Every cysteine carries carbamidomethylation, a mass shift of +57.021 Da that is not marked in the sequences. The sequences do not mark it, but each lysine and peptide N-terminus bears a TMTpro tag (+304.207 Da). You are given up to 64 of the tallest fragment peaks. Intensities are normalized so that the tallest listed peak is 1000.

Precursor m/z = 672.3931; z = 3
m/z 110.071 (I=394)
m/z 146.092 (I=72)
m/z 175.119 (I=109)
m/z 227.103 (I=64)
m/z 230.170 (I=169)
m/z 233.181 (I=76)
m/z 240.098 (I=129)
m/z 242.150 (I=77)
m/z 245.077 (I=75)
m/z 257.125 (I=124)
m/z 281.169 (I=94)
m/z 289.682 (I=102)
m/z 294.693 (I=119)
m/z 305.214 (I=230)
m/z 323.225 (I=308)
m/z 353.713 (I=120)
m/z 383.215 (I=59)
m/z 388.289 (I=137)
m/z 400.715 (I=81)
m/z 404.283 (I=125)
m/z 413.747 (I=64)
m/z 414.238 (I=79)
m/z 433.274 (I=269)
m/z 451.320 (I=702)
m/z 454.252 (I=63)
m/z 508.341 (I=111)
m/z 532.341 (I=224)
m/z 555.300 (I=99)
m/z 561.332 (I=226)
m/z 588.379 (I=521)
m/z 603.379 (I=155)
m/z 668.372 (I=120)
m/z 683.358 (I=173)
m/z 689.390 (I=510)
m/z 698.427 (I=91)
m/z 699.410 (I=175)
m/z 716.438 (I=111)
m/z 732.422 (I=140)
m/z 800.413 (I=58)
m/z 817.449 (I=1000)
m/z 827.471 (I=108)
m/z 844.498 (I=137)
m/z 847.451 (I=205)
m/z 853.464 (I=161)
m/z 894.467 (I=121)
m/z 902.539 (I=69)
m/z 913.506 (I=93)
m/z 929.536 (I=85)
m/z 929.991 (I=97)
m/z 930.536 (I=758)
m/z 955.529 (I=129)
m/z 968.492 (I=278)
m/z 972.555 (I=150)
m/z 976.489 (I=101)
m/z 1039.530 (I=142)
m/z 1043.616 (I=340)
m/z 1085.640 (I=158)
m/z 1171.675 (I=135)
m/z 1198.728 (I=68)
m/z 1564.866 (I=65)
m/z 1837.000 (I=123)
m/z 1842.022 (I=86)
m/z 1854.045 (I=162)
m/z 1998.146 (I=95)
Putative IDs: {"QQQQLLQQQHK": "50%", "QQQQLIQQQHK": "50%"}
The I/L forms fit the peaks equally well.
What each peak is (best match): y1 = 451.320 | y2 = 588.379 | y2++ = 294.693 | y3 = 716.438 | y4 = 844.498 | y5 = 972.555 | y6 = 1085.640 | y7 = 1198.728 | b1 = 433.274 | b2 = 561.332 | b3 = 689.390 | b4 = 817.449 | b5 = 930.536 | b6 = 1043.616 | b7 = 1171.675 | b10 = 1564.866 | y3-H2O = 698.427 | y3-NH3 = 699.410 | y4-NH3 = 827.471 | y4-NH3++ = 414.238 | y5-NH3 = 955.529 | b5-NH3 = 913.506 | a5 = 902.539 | QL internal = 242.150 | QQ internal = 257.125 | imm. H = 110.071 | whole tag = 305.214

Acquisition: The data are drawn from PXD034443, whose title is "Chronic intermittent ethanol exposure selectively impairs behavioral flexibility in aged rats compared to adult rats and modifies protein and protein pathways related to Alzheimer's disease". Taxonomy: Rattus norvegicus. Sample conditions: material: hippocampus; time: young adult (8 weeks old at start); tmt mix: ethanol gavage and water gavage rats; fraction: 5. Protease for the digest: trypsin. Spectrometer: Q Exactive HF.